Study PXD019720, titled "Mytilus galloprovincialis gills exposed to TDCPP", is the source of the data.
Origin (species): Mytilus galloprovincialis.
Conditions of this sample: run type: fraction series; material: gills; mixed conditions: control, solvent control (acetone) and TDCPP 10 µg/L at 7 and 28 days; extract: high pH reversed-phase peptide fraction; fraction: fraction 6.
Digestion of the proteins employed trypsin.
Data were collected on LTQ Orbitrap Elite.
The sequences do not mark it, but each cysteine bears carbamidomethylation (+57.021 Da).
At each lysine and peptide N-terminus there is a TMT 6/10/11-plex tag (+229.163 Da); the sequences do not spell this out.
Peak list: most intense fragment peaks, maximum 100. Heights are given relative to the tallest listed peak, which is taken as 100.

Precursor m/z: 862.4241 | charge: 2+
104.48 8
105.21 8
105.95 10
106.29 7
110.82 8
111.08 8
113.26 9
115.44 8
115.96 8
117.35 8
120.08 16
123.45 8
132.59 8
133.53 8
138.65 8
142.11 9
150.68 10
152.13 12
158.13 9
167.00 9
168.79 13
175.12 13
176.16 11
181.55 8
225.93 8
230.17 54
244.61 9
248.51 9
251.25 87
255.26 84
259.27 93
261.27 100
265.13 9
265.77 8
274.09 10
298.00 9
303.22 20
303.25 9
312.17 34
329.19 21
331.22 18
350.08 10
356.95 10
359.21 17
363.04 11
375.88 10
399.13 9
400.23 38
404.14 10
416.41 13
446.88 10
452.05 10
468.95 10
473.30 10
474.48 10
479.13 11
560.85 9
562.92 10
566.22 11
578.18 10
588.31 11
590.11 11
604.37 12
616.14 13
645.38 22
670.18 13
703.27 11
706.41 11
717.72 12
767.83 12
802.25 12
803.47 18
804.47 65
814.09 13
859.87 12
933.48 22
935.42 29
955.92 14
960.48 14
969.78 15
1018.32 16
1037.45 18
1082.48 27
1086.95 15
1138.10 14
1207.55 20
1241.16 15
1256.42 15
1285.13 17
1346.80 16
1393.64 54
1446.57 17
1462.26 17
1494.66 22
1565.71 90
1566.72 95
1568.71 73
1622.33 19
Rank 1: TWNCSGFLEAPGR
How sure: very high
Chemical formula: C73[13C]4H115N20[15N]O22S
Theoretical neutral mass: 1722.8351 Da
Error: -0.8 ppm
Bond coverage: 8 of 12
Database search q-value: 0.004
Protein: Elongation factor Tu, mitochondrial (MGAL_10B052720, A0A8B6EGY0)
Residues: 376-388
Organism: Mytilus galloprovincialis
Neutral mass: 1722.834 Da
Interpreted peaks:
ion	m/z
F immonium	120.08
y1	175.12
intact tag	230.17
a1	303.22
y3-NH3	312.17
y3	329.19
b1	331.22
y4	400.23
y9	933.48
b6	935.42
b7	1082.48
y11	1207.55
y12	1393.64